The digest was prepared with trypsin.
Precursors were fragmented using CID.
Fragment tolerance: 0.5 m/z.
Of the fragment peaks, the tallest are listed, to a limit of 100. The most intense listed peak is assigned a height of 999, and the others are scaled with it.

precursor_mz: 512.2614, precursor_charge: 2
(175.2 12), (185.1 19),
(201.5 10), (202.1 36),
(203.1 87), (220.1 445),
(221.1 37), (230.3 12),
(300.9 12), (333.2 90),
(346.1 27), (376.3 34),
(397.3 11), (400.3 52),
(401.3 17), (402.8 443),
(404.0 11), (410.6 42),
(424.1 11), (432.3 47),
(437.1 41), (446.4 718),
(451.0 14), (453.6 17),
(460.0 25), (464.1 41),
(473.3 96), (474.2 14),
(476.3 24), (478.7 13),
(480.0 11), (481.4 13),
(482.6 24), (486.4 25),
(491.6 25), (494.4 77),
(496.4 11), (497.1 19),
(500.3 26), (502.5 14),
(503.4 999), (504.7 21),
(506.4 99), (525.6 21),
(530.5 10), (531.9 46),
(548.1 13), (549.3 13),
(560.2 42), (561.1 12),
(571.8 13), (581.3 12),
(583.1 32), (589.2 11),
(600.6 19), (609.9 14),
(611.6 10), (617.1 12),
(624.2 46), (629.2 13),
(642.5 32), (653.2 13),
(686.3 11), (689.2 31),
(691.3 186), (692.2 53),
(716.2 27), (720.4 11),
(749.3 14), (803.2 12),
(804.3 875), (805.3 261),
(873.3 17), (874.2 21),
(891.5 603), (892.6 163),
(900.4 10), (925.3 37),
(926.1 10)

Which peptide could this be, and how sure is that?
* (+229.16)-AVC(+57.02)MLSN (99%)

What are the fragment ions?
m/z 220.1: y2
m/z 333.2: y3
m/z 464.1: y4
m/z 624.2: y5
m/z 400.3: b2
m/z 560.2: b3
m/z 691.3: b4
m/z 804.3: b5
m/z 891.5: b6
m/z 202.1: y2-H2O
m/z 203.1: y2-NH3
m/z 503.4: precursor-H2O²⁺
m/z 401.3: b2+i
m/z 561.1: b3+i
m/z 692.2: b4+i
m/z 805.3: b5+i
m/z 892.6: b6+i

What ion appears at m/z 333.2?
That peak, m/z 333.2, is y3: the last 3 residues (LSN), charge 1+.

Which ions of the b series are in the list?
b2, b3, b4, b5 and b6.

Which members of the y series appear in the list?
y2, y3, y4 and y5.